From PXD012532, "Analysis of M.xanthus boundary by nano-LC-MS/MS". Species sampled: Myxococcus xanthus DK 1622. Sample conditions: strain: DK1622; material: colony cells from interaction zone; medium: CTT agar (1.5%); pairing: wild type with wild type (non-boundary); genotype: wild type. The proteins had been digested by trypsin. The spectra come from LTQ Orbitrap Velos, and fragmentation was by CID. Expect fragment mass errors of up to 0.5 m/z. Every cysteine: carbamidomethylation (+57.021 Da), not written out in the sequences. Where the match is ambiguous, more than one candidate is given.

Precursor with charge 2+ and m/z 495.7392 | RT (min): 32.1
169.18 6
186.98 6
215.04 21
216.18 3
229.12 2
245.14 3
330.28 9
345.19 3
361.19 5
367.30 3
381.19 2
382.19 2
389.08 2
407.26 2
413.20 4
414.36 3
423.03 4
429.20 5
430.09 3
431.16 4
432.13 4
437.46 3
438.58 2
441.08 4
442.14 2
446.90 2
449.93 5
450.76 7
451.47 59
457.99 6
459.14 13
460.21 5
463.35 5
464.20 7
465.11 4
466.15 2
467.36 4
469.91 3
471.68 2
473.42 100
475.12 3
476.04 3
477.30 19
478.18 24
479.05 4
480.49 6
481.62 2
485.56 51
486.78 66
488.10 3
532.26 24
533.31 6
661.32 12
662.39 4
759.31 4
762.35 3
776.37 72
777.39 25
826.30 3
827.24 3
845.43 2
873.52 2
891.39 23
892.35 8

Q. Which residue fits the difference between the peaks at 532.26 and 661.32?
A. That is a gap of 129.06, so it matches glutamate (E) (residue mass 129.04).

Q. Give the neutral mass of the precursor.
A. Neutral mass: 989.464 Da; formula: (m/z − 1.00728) × 2.

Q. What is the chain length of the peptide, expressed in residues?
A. 9 residues.

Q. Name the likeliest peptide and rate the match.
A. VDDEGNTIK
Confidence: 0.99

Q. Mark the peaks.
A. 186.98: a2; 215.04: b2; 330.28: b3; 361.19: y3; 431.16: a4; 441.08: b4-H2O; 459.14: b4; 460.21: b4 13C; 486.78: precursor-H2O^2; 532.26: y5; 533.31: y5 13C; 661.32: y6; 662.39: y6 13C; 759.31: y7-NH3; 776.37: y7; 777.39: y7 13C; 826.30: b8-H2O; 827.24: b8-NH3; 891.39: y8; 892.35: y8 13C